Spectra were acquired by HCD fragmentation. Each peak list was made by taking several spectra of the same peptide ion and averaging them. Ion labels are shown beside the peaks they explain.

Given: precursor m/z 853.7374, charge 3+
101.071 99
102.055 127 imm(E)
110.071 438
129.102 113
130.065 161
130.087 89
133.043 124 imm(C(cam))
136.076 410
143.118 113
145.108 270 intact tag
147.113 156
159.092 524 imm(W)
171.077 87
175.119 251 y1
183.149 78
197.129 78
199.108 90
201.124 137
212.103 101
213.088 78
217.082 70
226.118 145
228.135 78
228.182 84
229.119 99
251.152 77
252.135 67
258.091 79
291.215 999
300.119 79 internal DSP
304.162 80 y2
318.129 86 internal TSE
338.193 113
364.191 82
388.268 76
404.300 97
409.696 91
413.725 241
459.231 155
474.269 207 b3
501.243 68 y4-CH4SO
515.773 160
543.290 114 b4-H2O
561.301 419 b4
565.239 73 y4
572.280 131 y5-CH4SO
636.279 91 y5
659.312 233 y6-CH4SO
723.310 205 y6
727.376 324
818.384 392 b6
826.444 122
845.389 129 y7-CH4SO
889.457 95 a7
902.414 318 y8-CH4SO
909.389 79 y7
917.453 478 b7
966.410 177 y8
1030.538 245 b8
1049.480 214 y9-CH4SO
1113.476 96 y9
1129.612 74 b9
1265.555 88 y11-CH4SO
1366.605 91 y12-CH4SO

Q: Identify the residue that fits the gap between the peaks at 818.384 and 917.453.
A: A difference of 99.069 is observed; it matches valine (V), residue mass 99.068.

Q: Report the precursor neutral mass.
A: Neutral mass: 2558.190 Da; formula: (m/z − 1.00728) × 3.

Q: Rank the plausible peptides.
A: (itraq4)-ITDSPC(cam)VLVTSEFGWSANM(ox)ER 99%